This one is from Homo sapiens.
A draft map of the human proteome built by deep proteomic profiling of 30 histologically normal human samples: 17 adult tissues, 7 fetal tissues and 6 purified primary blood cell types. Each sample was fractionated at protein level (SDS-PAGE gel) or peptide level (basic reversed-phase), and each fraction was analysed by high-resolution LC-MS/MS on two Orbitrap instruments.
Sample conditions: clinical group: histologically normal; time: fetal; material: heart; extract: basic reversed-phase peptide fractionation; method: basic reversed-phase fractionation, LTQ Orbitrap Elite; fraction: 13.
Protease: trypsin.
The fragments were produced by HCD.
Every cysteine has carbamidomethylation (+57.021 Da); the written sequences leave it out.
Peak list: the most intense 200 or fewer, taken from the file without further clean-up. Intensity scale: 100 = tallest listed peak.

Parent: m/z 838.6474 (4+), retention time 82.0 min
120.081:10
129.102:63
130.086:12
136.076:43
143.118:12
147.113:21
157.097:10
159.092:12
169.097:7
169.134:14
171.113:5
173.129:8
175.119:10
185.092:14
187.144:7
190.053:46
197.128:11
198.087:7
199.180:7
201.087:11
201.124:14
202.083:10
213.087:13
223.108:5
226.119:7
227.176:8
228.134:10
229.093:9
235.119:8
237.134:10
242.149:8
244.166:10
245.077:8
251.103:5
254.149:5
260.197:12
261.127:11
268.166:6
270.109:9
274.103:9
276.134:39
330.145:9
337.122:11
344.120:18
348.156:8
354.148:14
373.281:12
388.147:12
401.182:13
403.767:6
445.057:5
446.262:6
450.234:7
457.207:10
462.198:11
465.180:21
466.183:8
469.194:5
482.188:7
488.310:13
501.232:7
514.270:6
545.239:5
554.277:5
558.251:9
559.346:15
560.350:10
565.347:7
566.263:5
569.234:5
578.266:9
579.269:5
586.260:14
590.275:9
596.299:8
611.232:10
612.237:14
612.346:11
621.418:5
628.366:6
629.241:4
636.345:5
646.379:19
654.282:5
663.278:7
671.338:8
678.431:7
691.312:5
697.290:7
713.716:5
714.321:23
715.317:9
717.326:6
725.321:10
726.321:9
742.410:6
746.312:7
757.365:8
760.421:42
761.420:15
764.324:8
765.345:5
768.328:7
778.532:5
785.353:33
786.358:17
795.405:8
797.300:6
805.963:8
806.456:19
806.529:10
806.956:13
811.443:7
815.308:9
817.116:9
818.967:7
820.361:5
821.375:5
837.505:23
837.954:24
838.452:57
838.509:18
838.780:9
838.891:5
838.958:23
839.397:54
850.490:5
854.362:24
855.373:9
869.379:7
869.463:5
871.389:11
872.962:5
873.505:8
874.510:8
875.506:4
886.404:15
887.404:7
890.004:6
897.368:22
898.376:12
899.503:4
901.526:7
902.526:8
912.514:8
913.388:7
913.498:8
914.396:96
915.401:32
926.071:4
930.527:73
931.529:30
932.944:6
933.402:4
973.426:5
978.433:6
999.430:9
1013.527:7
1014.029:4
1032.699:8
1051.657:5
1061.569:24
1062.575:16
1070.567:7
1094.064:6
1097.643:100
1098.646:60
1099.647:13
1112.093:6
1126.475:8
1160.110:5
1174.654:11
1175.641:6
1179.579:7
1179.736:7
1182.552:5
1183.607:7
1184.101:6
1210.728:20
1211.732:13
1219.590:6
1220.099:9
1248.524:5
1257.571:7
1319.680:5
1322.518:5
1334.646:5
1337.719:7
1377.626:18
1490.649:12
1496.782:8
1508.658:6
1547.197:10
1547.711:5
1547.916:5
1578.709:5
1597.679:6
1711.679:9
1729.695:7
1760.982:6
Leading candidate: [Carbamyl]-QREEQAEPDGTEEADKSAYLMGLNSADLLK (firm, 99%)
Intensity explained: 36%
Cleavages seen: 17 of 29
Organism: Homo sapiens
Observed mass: 3350.560 Da
Order not shown by the fragments: Q1-E4, P8-D9, G10-A18
Identified fragments:
y1 +K 147.11
y2 +L 260.20
y3 +L 373.28
y3(2+) 187.14
y4 +D 488.31
y5 +A 559.35
y6 +S 646.38
y7 +N 760.42
y8 +L 873.51
y9 +G 930.53
y10 +M 1061.57
y11 +L 1174.65
y12 +Y 1337.72
y23(2+) 1219.59
b4 586.26
b5 +Q 714.32
b6 +A 785.35
b7 +E 914.40
b9 +PD 1126.48
y1-H2O 129.10
y1-NH3 130.09
y6-H2O 628.37
y7-H2O 742.41
y9-H2O 912.51
y9-NH3 913.50
b4-NH3 569.23
b5-NH3 697.29
b6-NH3 768.33
b7-NH3 897.37
b15-NH3 1711.68
b18-NH3(2+) 999.43
a6 757.37
a7 886.40
int(PDG) 270.11
int(DGT) 274.10
int(NSAD) 388.15
int(KSAY) 450.23
int(PDGTEE) 629.24
Imm-Y 136.08
y5 iso1 560.35
y7 iso1 761.42
b6 iso1 786.36
y8 iso1 874.51
y8 iso2 875.51
a7 iso1 887.40
b7-NH3 iso1 898.38
b7 iso1 915.40
y9 iso1 931.53
y10 iso1 1062.58
y23(2+) iso1 1220.10